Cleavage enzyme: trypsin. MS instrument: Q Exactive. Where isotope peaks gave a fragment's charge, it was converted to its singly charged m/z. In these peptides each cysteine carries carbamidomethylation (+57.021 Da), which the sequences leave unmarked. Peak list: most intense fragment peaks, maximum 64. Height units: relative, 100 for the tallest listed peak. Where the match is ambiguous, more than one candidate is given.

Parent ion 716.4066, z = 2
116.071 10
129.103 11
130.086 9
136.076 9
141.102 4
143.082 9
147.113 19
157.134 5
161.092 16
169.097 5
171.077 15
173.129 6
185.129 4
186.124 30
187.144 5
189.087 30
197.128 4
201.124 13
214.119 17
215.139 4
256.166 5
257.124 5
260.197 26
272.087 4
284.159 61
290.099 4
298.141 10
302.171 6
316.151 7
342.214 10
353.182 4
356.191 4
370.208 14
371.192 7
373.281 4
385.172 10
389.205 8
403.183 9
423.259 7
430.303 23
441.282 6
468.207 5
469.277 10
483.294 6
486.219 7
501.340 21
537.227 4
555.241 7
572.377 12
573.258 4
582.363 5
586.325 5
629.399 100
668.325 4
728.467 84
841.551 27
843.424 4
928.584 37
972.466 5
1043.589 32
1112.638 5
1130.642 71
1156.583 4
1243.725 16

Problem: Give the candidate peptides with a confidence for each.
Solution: STLSDSLVGAAGIIK
Confidence: near certain

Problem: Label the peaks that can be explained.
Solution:
y7+	629.399
y8+	728.467
y12+	1130.642
b3-H2O+	284.159
y10+	928.584
b2+	189.087
y9+	841.551
y2+	260.197
y4+	430.303
y5+	501.340
y1+	147.113
a2+	161.092
y13+	1243.725
b2-H2O+	171.077
LS internal	201.124
y6+	572.377
y1-H2O+	129.103
LSD-H2O internal	298.141
y1-NH3+	130.086
AA internal	143.082
LSDS internal	403.183
b4+	389.205
b4-H2O+	371.192
b5-H2O+	486.219
LSD internal	316.151
b3+	302.171
LS-CO internal	173.129
GAAG internal	257.124
TL-CO internal	187.144
y12-H2O+	1112.638
SDS internal	290.099
y3+	373.281
TL internal	215.139
b6-H2O+	573.258
TL-H2O internal	197.128
SDS-H2O internal	272.087

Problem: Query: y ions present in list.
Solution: y1, y2, y3, y4, y5, y6, y7, y8, y9, y10, y12 and y13.

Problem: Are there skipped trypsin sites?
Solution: None.

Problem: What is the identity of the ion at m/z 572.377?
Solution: The peak at m/z 572.377 is y6+: the last 6 residues (AAGIIK), charge 1+.